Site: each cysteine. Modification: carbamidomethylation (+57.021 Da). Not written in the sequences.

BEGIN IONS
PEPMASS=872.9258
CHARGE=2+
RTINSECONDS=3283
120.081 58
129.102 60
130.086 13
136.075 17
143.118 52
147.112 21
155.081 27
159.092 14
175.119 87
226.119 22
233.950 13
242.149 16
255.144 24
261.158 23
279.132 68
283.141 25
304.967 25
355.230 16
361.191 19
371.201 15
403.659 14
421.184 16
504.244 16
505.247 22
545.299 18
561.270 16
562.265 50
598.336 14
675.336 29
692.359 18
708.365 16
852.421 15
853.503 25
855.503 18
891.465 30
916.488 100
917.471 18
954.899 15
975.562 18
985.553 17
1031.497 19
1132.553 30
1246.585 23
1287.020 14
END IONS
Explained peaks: 159.092 imm W, 175.119 y1, 242.149 int. GAI, 283.141 b3-NH3, 361.191 y2, 371.201 b4, 675.336 y4, 916.488 y7, 1031.497 y8, 1132.553 y9, 1246.585 y10
Best hit: KGNAQNTDGAIWQWR
Confidence: 99%
Also possible: none found
Modified residues: none
Monoisotopic mass: 1743.8441 Da
Precursor error: -4.0 ppm
Explained intensity: 32%
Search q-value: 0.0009
Taxon: Mus musculus
Observed mass: 1743.837 Da

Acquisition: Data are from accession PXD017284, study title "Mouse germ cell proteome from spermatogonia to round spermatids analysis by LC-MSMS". The sample was prepared from Mus musculus. Experimental condition: material: male germ cells; fraction: fraction 5. The sample was digested using trypsin. Instrument = Q Exactive HF; fragmentation = HCD.